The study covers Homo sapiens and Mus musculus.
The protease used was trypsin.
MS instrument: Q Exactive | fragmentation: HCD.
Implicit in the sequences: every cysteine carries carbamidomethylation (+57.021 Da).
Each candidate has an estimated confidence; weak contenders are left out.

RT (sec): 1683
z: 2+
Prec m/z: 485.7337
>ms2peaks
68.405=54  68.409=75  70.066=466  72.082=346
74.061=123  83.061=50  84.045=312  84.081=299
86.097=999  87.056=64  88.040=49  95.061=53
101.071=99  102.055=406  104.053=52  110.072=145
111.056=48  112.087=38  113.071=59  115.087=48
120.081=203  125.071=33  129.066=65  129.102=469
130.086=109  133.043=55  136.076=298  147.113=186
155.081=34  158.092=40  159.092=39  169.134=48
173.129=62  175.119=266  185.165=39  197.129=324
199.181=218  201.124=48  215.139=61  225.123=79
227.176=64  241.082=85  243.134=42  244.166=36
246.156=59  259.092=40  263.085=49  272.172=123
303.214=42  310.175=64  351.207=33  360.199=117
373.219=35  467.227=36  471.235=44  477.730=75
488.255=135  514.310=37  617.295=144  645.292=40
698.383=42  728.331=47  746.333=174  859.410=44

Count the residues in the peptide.
Residues: 8.

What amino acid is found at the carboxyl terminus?
It is arginine (R).

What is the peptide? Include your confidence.
[Gln->pyro-Glu]-QLEEQNAR
Estimated probability: 99%

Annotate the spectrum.
imm. L/I	86.10
imm. E	102.06
a2	197.13
a1	84.05
y1	175.12
y6	746.33
y5	617.30
y4	488.26
y3	360.20
imm. Q	101.07
b2	225.12
imm. N	87.06
y2	246.16
y6-H2O	728.33
y4-NH3	471.24
y7	859.41
y1-NH3	158.09
imm. R-NH3	112.09

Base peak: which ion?
Peak m/z 86.097 -> imm. L/I: the immonium ion of leucine or isoleucine.

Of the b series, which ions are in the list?
b2.

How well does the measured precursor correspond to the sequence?
The mass error is +1.3 ppm, as the calculated m/z is 485.7331.